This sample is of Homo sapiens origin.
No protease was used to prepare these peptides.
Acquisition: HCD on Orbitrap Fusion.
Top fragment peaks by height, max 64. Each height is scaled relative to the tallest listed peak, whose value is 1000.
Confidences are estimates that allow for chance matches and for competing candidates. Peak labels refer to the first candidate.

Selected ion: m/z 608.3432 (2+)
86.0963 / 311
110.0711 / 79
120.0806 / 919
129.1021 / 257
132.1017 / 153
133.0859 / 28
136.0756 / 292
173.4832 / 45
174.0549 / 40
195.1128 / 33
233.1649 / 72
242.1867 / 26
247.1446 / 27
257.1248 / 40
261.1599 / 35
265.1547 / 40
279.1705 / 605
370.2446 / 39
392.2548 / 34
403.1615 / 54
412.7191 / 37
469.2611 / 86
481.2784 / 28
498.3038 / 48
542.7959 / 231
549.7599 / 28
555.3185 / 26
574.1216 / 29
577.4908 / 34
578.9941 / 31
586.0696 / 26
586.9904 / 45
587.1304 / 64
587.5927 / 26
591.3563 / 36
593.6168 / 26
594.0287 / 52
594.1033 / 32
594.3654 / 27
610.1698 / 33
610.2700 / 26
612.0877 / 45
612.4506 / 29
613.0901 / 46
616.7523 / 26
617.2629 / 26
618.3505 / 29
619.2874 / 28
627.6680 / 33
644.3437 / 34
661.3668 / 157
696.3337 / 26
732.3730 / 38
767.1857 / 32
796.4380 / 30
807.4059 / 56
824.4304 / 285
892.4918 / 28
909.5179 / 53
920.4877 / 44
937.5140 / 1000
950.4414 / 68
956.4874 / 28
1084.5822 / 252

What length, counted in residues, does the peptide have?
Its length is 9 residues.

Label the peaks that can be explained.
937.5140: b7
120.0806: immonium F
279.1705: y2
86.0963: immonium L/I
136.0756: immonium Y
824.4304: b6
1084.5822: b8
542.7959: b8 2+
661.3668: b5
132.1017: y1
469.2611: b7 2+
807.4059: b6-NH3
909.5179: a7
498.3038: b4
920.4877: b7-NH3
257.1248: QQ internal
370.2446: b3
412.7191: b6 2+
261.1599: y2-H2O
392.2548: y3
644.3437: b5-NH3
796.4380: a6
481.2784: b4-NH3
555.3185: y4
242.1867: b2

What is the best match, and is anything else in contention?
* KLQQYYIFI | 99%

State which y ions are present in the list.
y1, y2, y3 and y4.

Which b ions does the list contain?
b2, b3, b4, b5, b6, b7 and b8.